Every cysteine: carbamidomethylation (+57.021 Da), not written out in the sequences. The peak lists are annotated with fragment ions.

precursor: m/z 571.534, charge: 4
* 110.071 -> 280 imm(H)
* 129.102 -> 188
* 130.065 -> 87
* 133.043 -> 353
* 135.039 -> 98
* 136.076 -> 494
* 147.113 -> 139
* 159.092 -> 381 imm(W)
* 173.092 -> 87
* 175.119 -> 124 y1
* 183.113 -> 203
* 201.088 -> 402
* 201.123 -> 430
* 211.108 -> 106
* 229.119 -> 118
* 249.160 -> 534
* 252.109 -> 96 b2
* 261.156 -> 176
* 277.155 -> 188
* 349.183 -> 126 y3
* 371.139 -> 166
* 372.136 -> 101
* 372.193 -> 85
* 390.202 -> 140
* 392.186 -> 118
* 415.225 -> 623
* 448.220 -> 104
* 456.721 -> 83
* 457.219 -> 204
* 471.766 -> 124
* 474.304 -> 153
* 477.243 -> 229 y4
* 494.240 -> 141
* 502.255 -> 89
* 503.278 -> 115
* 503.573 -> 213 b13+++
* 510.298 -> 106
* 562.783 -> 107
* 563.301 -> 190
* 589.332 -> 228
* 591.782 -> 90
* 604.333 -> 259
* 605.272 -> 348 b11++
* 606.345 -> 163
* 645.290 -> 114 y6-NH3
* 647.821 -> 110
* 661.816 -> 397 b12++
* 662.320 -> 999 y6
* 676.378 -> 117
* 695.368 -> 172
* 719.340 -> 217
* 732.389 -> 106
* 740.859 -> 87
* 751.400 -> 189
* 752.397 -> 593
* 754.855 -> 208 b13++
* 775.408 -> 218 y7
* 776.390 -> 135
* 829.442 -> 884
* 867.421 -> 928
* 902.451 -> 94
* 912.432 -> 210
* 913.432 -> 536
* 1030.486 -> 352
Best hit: HNGPEEASHLHLWIGQQSSR [90%]
Chemical formula: C98H147N33O31; Calculated monoisotopic mass: 2282.0941 Da; Bonds covered: 8 of 19; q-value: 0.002; Protein: Macrophage-capping protein (Capg, P24452); Organism: Mus musculus; Termini: one end was not made by the enzyme

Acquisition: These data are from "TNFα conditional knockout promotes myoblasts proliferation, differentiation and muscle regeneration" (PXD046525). Sample source (organism): Mus musculus. Recorded for this sample: material: primary myoblasts; genotype: floxed control (Tnf flox); time: 2 days differentiation; extract: nuclear protein fraction. Digestion of the proteins employed trypsin. These are HCD spectra acquired on Orbitrap Exploris 480.